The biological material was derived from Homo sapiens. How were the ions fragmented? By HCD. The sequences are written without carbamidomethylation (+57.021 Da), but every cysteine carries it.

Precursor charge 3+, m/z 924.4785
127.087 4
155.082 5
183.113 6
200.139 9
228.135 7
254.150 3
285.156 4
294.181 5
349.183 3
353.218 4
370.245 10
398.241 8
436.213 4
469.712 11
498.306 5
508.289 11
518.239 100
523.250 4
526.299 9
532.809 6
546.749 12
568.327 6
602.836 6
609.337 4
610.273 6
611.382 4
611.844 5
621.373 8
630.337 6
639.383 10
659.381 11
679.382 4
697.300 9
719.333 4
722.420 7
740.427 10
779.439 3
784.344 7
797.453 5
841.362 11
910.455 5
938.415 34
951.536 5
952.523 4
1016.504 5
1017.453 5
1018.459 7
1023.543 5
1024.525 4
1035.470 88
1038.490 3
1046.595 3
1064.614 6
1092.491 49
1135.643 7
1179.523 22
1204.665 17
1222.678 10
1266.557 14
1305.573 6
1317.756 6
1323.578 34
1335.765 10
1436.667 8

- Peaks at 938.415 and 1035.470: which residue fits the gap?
  A difference of 97.055 is observed; it matches proline (P), residue mass 97.053.

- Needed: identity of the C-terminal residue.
  Arginine (R).

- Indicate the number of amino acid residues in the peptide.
  32 residues long.

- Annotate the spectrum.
  y_3 +SSR (349.183), y_4 +S (436.213), y_5 +S (523.250), y_6 +S (610.273), y_8 +SS (784.344), y_9 +G (841.362), y_10 +P (938.415), y_10^2+ (469.712), y_11 +P (1035.470), y_11^2+ (518.239), y_12 +G (1092.491), y_12^2+ (546.749), y_13 +S (1179.523), y_14 +S (1266.557), y_15 +G (1323.578), y_16 +L (1436.667), y_23^2+ (1016.504), b_3 +GLG (228.135), b_4 +G (285.156), b_5 +L (398.241), b_7 +GA (526.299), b_8 +L (639.383), b_9 +T (740.427), b_10 +G (797.453), b_12 +PG (951.536), b_13 +L (1064.614), b_14 +A (1135.643), b_15 +S (1222.678), b_16 +L (1335.765), y_11-H2O (1017.453), y_15-H2O (1305.573), b_7-H2O (508.289), b_8-H2O (621.373), b_9-H2O (722.420), b_10-H2O (779.439), b_13-H2O (1046.595), b_15-H2O (1204.665), b_16-H2O (1317.756), a_3 (200.139), a_5 (370.245), a_7 (498.306), internal GP-CO (127.087), internal GP (155.082), y_11-H2O iso1 (1018.459)

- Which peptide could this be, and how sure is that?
  1. GLGGLGALTGPGLASLLGSSGPPGSSSSSSSR, probability 99%

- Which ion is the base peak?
  Ion y_11^2+ is the peak at m/z 518.239: the last 11 residues (PPGSSSSSSSR), charge 2+.

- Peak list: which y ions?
  y3, y4, y5, y6, y8, y9, y10, y11, y12, y13, y14, y15, y16 and y23.

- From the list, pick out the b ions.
  b3, b4, b5, b7, b8, b9, b10, b12, b13, b14, b15 and b16.

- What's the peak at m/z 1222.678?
  The peak at m/z 1222.678 comes from b_15, that is, the first 15 residues (GLGGLGALTGPGLAS), charge 1+.